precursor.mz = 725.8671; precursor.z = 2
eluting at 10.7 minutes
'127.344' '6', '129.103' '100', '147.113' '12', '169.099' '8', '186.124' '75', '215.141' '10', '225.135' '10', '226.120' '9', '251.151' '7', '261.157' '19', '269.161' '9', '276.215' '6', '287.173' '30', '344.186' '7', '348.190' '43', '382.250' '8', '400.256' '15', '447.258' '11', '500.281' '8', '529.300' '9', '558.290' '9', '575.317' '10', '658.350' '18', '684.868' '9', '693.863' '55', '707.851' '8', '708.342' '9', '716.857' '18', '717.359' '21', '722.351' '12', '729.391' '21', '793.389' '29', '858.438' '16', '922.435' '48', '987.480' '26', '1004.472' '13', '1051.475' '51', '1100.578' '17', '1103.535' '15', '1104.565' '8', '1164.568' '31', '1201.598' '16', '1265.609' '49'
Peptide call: GKTLEEAM(ox)QVSNK
Probability: 99%
Calculated monoisotopic mass: 1449.7133 Da
Backbone bonds with an ion: 11 of 12
Neutral mass: 1449.720 Da
Order not shown by the fragments: G1-K2
Fragment annotation:
147.113,y1 +K
261.157,y2 +N
348.190,y3 +S
447.258,y4 +V
575.317,y5 +Q
722.351,y6 +M(ox)
793.389,y7 +A
922.435,y8 +E
1051.475,y9 +E
1164.568,y10 +L
1265.609,y11 +T
186.124,b2 +GK
287.173,b3 +T
400.256,b4 +L
529.300,b5 +E
658.350,b6 +E
1004.472,b9 +AM(ox)Q
1103.535,b10 +V
129.103,y1-H2O
558.290,y5-NH3
729.391,y7-CH4SO
858.438,y8-CH4SO
987.480,y9-CH4SO
169.099,b2-NH3
269.161,b3-H2O
382.250,b4-H2O
693.863,precursor-CH4SO²⁺
716.857,precursor-H2O²⁺
717.359,precursor-NH3²⁺
215.141,internal TL
344.186,internal TLE

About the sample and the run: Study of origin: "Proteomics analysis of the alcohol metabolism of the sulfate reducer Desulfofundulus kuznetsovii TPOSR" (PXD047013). The biological source of the sample is Desulfofundulus sp. TPOSR. The sample: strain: TPOSR (DSM 110707); genome: GCF_011393055.1; material: cells; treatment: lactate (20 mM) as electron donor; time: mid-exponential phase. The proteins were cleaved with trypsin. MS2 spectra: HCD, acquired on Orbitrap Exploris 480.